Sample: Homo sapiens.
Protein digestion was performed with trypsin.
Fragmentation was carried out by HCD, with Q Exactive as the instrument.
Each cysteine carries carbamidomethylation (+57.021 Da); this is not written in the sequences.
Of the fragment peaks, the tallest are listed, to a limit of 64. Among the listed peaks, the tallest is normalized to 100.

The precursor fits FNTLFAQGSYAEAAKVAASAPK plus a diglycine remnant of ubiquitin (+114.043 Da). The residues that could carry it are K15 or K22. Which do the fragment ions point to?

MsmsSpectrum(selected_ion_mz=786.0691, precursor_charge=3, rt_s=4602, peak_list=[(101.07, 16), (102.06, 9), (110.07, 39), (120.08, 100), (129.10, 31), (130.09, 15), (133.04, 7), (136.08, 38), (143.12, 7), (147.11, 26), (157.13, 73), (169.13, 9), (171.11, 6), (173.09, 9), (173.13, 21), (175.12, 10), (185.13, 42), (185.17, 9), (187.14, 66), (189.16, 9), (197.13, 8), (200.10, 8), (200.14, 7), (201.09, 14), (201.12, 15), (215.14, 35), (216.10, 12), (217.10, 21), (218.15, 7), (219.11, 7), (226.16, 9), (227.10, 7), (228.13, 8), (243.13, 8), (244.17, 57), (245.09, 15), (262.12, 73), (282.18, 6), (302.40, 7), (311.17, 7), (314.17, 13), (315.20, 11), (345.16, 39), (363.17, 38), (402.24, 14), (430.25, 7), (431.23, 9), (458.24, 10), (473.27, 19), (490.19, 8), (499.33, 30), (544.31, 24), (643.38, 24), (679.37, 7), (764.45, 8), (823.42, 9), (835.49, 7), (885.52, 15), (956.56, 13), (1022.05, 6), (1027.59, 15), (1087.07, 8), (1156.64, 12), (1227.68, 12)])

The signal assigned to y1 at 147.11, y2 at 244.17 and y6 at 544.31 is compatible with K15 and not with K22. site: K15 | peptide: FNTLFAQGSYAEAAK(gg)VAASAPK.

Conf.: very strong
Matched peaks:
Imm-F	120.08
b2	262.12
TL-CO internal	187.14
y2	244.17
b3-H2O	345.16
b3	363.17
Imm-Y	136.08
TL internal	215.14
y1-H2O	129.10
y1	147.11
y6	544.31
y7	643.38
y5	473.27
Imm-Q	101.07
y1-NH3	130.09
y10	1027.59
b2-NH3	245.09
y8	885.52
AE internal	201.09
y4	402.24
y9	956.56
y12	1227.68
NT internal	216.10
y11	1156.64
y3	315.20
b4-H2O	458.24
y16-NH3^2+	823.42
y2-H2O	226.16
Imm-E	102.06
AE-CO internal	173.09
AQ internal	200.10
TL-H2O internal	197.13
y5-H2O^2+	228.13
FA internal	219.11
VA-CO internal	143.12
VA internal	171.11
Likely interfering peptide: ALEGCSPDHTIILLAHQPLAAK [z=3] - b2 185.13, y2 218.15, b3 314.17, y5 499.33, y7 764.45, y8 835.49